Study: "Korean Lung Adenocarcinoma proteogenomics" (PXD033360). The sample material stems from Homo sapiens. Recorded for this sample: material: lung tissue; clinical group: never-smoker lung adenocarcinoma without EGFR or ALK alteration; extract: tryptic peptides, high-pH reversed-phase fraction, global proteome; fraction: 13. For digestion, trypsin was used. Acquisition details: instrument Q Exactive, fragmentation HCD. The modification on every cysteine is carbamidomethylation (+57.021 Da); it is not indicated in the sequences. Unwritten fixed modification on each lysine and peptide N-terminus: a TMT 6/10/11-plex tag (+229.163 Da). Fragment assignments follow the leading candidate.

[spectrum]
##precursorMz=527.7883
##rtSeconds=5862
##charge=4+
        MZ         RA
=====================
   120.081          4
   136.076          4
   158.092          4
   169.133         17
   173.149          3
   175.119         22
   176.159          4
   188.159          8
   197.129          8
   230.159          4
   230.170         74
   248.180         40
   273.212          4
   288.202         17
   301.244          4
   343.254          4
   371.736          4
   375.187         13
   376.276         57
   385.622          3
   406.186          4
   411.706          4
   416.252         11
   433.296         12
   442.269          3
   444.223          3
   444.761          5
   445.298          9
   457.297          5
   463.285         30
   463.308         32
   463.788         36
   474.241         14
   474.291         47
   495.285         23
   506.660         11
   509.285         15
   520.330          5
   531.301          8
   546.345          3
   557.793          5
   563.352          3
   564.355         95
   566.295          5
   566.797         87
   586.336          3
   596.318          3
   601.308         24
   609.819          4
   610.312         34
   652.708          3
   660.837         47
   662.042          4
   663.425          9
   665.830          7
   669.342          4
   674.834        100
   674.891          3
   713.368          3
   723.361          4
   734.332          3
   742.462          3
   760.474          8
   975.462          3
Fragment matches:
169.133	PV-CO internal
197.129	PV internal
230.170	tag ion
371.736	y5-H2O^2
376.276	y1
416.252	b3^2
444.761	b4^2
445.298	y2-H2O
463.308	y2
474.241	b2
509.285	b5^2
546.345	y3-H2O
557.793	b6-H2O^2
564.355	y3
566.797	b6^2
601.308	b7-H2O^2
610.312	b7^2
663.425	y4
665.830	b8-H2O^2
674.834	b8^2
723.361	b9^2
742.462	y5-H2O
760.474	y5
Top candidate: EDKGEDSEPVTSK (0.99)
Modifications: only the fixed ones
Monoisotopic mass: 2107.1253 Da
Precursor mass error: -0.6 ppm
Bond coverage: 11 of 12
Protein: Protein enabled homolog (ENAH, Q8N8S7)
Protein's organism: Homo sapiens
Observed mass: 2107.124 Da